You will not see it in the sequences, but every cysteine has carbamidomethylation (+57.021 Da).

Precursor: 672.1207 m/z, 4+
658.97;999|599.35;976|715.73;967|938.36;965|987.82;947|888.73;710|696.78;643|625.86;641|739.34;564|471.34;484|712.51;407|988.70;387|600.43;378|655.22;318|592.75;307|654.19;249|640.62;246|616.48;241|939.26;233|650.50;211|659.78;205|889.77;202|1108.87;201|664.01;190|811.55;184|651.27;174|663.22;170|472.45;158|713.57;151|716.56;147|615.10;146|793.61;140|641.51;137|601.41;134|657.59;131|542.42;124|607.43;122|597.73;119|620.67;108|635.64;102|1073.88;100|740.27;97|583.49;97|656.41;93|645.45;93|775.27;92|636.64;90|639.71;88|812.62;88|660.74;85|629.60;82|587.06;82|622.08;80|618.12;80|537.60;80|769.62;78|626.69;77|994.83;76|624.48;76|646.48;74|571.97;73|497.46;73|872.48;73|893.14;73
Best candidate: LNSFSHVGTGIVHAINQVVLGAPAGAR
ID confidence: strong
Modified residues: none; Monoisotopic mass: 2684.4511 Da; Precursor mass error: +1.0 ppm; Explained intensity: 62%; Cleavages seen: 7 of 26; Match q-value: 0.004; Specificity: one end was not made by the enzyme
Identified fragments:
658.97;999 "b19+++"|599.35;976 "y7"|715.73;967 "b21+++"|938.36;965 "b18++"|987.82;947 "b19++"|888.73;710 "b17++"|696.78;643 "b20+++"|625.86;641 "b18+++"|739.34;564 "b22+++"|471.34;484 "y5"|712.51;407 "y8"|988.70;387 "?"|600.43;378 "y7 isotope"|655.22;318 "?"|592.75;307 "b17+++"|654.19;249 "?"|640.62;246 "?"|616.48;241 "?"|939.26;233 "?"|650.50;211 "?"|659.78;205 "?"|889.77;202 "?"|1108.87;201 "?"|664.01;190 "?"|811.55;184 "y9"|651.27;174 "?"|663.22;170 "?"|472.45;158 "?"|713.57;151 "y8 isotope"|716.56;147 "?"|615.10;146 "?"|793.61;140 "y9-H2O"|641.51;137 "?"|601.41;134 "?"|657.59;131 "?"|542.42;124 "y6"|607.43;122 "?"|597.73;119 "?"|620.67;108 "?"|635.64;102 "?"|1073.88;100 "?"|740.27;97 "?"|583.49;97 "?"|656.41;93 "?"|645.45;93 "?"|775.27;92 "?"|636.64;90 "?"|639.71;88 "?"|812.62;88 "y9 isotope"|660.74;85 "?"|629.60;82 "?"|587.06;82 "?"|622.08;80 "?"|618.12;80 "?"|537.60;80 "?"|769.62;78 "?"|626.69;77 "?"|994.83;76 "?"|624.48;76 "y13-H2O++"|646.48;74 "?"|571.97;73 "?"|497.46;73 "?"|872.48;73 "y18++"|893.14;73 "?"

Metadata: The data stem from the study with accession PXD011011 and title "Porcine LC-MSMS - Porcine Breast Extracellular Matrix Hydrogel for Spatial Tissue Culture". The material is from Sus scrofa domesticus. Sample details: material: decellularized breast fatty tissue extracellular matrix. Digestion enzyme: trypsin. For these measurements the instrument was LTQ Orbitrap Elite. Fragment tolerance: 0.5 m/z.